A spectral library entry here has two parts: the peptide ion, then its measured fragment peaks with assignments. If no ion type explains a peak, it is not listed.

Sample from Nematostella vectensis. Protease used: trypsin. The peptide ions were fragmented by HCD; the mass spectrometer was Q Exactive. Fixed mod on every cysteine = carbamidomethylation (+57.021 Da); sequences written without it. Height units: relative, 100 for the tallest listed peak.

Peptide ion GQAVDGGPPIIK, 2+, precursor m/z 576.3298
84.0452 20 immonium Q-NH3
84.0816 49 immonium K-NH3
86.0972 82 immonium L/I
101.0716 12 immonium Q
129.1029 100 y1-H2O
130.0869 15 y1-NH3
147.1132 24 y1
169.0614 25 b2-NH3
186.0880 80 b2
257.1250 59 b3
567.3877 12 y5
681.4324 25 y7
796.4590 53 y8
895.5278 20 y9
966.5661 25 y10
Estimated confidence: very strong, 99%

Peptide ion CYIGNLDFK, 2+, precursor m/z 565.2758
84.0815 19 immonium K-NH3
86.0972 100 immonium L/I
120.0814 30 immonium F
129.1028 24 y1-H2O
130.0869 8 y1-NH3
133.0434 16 a1
136.0762 30 immonium Y
147.1131 15 y1
294.1826 22 y2
296.1069 74 a2
324.1025 24 b2
409.2101 7 y3
693.3590 29 y6
806.4435 28 y7
Estimated confidence: very strong, 99%

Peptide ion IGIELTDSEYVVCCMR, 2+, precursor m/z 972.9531
136.0762 43 immonium Y
171.1129 45 b2
175.1194 32 y1
215.1390 27 internal LT
243.1345 36 internal IE
300.1561 30 internal GIE
385.2453 28 a4
413.2416 78 b4
626.2220 52 y4
725.2935 61 y5
824.3625 31 y6
987.4194 53 y7
1116.4629 34 y8
1203.5062 39 y9
1318.5275 63 y10
1419.5759 100 y11
1532.6589 57 y12
1661.6880 25 y13
Estimated confidence: very strong, 99%

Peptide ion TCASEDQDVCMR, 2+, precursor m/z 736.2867
133.0436 19 immonium C(cam)
175.1197 19 y1
234.0912 23 a2
262.0865 84 b2
333.1234 25 b3
466.1906 36 y3
565.2596 24 y4
680.2897 22 y5
727.2882 17 p-H2O^2
808.3472 30 y6
923.3729 39 y7
1052.4152 29 y8
1139.4503 75 y9
1210.4877 100 y10
Estimated confidence: very strong, 99%

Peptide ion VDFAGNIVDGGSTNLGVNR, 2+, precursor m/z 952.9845
175.1196 11 y1
214.1191 8 internal VN
215.1034 9 b2
243.1104 4 internal AGN
285.1570 8 internal GNI
289.1624 21 y2
362.1716 23 b3
390.1774 8 internal FAGN
445.2552 27 y4
558.3439 7 y5
587.2487 30 b6-NH3
604.2739 17 b6
700.3309 11 b7-NH3
717.3622 23 b7
773.4264 11 y7
917.4869 15 y9
974.5051 54 y10
1072.5067 7 y11-NH3
1089.5305 80 y11
1188.5999 100 y12
1301.6862 17 y13
1415.7244 9 y14
1472.7512 19 y15
1543.7982 5 y16
Estimated confidence: very strong, 99%